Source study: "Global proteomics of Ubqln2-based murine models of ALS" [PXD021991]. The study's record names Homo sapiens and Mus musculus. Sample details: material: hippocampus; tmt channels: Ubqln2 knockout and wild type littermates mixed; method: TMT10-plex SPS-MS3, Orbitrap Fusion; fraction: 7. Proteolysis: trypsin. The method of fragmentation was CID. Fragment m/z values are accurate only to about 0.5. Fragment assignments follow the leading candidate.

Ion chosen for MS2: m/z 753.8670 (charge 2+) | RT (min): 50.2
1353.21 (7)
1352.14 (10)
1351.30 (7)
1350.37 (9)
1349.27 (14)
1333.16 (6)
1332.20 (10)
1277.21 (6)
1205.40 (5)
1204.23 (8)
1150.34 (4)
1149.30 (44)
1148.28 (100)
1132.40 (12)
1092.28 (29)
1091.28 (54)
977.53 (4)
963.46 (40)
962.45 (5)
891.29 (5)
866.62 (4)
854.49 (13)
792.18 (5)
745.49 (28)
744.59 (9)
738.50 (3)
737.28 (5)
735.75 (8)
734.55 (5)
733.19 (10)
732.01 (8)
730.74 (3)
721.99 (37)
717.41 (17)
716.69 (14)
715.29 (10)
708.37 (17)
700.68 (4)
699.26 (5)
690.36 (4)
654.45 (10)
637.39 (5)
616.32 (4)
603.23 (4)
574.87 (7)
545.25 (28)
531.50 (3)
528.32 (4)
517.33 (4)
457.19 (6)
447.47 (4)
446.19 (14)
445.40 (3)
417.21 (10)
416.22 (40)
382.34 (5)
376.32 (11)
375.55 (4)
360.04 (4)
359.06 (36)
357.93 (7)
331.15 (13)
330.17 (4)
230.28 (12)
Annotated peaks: 1148.28 y9, 1091.28 b7, 1149.30 y9+i, 416.22 y3, 359.06 b1, 1092.28 b7+i, 446.19 y7^2, 331.15 a1, 417.21 y3+i, 715.29 b4, 744.59 p-18^2, 1204.23 b8, 574.87 y9^2, 1205.40 b8+i, 792.18 y6, 891.29 y7, 360.04 b1+i, 616.32 b3
Top candidate: [TMT6plex]-EPC[Carbamidomethyl]VC[Carbamidomethyl]TDLQR, almost certain, 98%
Elemental formula: C58[13C]4H104N17[15N]O21S2
Bond coverage: 5 of 9
Taxon: Mus musculus
Observed mass: 1505.719 Da